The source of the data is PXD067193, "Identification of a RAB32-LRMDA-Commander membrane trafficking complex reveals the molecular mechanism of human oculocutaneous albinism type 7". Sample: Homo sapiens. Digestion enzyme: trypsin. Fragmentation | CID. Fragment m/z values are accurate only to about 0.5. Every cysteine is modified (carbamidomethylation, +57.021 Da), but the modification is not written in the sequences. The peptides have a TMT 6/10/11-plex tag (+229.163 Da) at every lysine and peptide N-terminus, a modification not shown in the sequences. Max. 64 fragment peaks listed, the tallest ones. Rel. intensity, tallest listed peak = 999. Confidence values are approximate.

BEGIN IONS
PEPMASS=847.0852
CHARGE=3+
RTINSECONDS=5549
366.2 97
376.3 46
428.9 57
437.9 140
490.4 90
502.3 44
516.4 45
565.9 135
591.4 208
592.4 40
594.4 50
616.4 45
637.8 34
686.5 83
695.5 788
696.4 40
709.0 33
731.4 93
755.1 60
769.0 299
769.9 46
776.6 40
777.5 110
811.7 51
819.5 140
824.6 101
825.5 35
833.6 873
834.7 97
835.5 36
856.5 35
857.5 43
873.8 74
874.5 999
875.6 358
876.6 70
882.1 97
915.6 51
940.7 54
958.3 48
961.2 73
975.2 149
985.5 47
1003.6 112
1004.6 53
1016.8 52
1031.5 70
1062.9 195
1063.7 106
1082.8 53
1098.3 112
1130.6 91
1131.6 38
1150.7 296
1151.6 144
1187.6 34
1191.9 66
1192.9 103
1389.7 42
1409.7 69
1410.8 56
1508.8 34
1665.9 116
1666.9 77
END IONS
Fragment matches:
376.3 y(1) +K
490.4 y(2) +N
591.4 y(3) +T
777.5 y(4) +W
874.5 y(5) +P
437.9 y(5)++
1003.6 y(6) +E
502.3 y(6)++
1150.7 y(7) +F
1409.7 y(10) +GSD
1508.8 y(11) +V
755.1 y(11)++
1098.3 y(17)++
616.4 b(3) +DRD
731.4 b(4) +D
366.2 b(4)++
1031.5 b(7) +NSV
516.4 b(7)++
1130.6 b(8) +V
565.9 b(8)++
1187.6 b(9) +G
594.4 b(9)++
637.8 b(10)++ +S
1389.7 b(11) +D
695.5 b(11)++
769.0 b(12)++ +F
1665.9 b(13) +E
833.6 b(13)++
882.1 b(14)++ +P
975.2 b(15)++ +W
1082.8 b(17)++ +TN
856.5 y(5)-H2O
857.5 y(5)-NH3
985.5 y(6)-H2O
686.5 b(11)-H2O++
824.6 b(13)-H2O++
592.4 y(3) iso1
875.6 y(5) iso1
1004.6 y(6) iso1
1131.6 b(8) iso1
1151.6 y(7) iso1
1410.8 y(10) iso1
1666.9 b(13) iso1
What it could be:
- DRDDNSVVGSDFEPWTNK - very high, 99%
Theoretical neutral mass: 2538.2392 Da; Protein: VPS35 endosomal protein-sorting factor-like (VPS35L, Q7Z3J2); Position in protein: 103-120; Protein's organism: Homo sapiens; Measured neutral mass: 2538.234 Da; Order not fixed by the main ion series: R2-D3, N5-V7